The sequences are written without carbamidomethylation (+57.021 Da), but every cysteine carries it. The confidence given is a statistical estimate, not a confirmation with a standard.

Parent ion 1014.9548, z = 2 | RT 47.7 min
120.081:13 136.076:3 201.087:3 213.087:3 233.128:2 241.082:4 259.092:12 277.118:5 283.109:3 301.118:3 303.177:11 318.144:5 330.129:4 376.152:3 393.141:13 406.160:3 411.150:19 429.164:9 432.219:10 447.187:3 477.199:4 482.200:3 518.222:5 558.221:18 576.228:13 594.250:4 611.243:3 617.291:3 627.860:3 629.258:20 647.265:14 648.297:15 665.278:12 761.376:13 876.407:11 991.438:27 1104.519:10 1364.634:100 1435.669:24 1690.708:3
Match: EESTFAPYIDDLSEEQR (99%)
Chemical formula: C87H129N21O35 | Monoisotopic mass: 2027.8960 Da | Bond coverage: 10 of 16 | From protein: Reticulon-1 (RTN1, Q16799) | Position in protein: 256-272 | Order not shown by the fragments: S3-F5, P7-Y8, S13-E14, Q16-R17
Matched peaks:
  303.177 y2
  432.219 y3
  648.297 y5
  761.376 y6
  876.407 y7
  991.438 y8
  1104.519 y9
  1364.634 y11
  1435.669 y12
  259.092 b2
  665.278 b6
  241.082 b2-H2O
  429.164 b4-H2O
  576.228 b5-H2O
  647.265 b6-H2O
  120.081 imm F
  136.076 imm Y

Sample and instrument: Sample origin: Homo sapiens. Fragmentation = HCD.